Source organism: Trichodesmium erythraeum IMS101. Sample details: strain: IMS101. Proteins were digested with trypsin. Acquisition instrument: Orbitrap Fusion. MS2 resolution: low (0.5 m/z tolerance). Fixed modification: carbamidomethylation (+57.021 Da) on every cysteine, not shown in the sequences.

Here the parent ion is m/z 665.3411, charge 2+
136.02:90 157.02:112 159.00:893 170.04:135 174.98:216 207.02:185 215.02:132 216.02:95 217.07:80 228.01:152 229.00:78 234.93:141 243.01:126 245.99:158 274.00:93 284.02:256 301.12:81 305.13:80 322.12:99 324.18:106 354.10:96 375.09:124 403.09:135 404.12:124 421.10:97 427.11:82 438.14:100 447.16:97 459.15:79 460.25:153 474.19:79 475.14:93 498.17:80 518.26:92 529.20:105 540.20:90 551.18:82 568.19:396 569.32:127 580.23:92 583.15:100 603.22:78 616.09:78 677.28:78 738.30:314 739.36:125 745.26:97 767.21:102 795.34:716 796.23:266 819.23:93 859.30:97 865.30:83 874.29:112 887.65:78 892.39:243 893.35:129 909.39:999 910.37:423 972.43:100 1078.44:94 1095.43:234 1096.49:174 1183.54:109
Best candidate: FSWNGGIFVFR, probability 99%
Share of listed intensity explained: 60%
Bond coverage: 7 of 10
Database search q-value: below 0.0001
Protein's organism: Trichodesmium erythraeum
Neutral mass: 1328.668 Da
Fragment assignments: y1-H2O+ at 157.02, Imm-W at 159.00, y1+ at 174.98, a2+ at 207.02, b2+ at 234.93, y2-NH3+ at 305.13, y2+ at 322.12, b3-H2O+ or y3-H2O+ at 403.09, b3+ or y3+ at 421.10, y4-NH3+ at 551.18, y4+ at 568.19, y4+ 13C at 569.32, y6+ at 738.30, y6+ 13C at 739.36, b7-NH3+ at 745.26, y7+ at 795.34, y7+ 13C at 796.23, y8-NH3+ at 892.39, y8-NH3+ 13C at 893.35, y8+ at 909.39, y8+ 13C at 910.37, y9-NH3+ at 1078.44, y9+ at 1095.43, y9+ 13C at 1096.49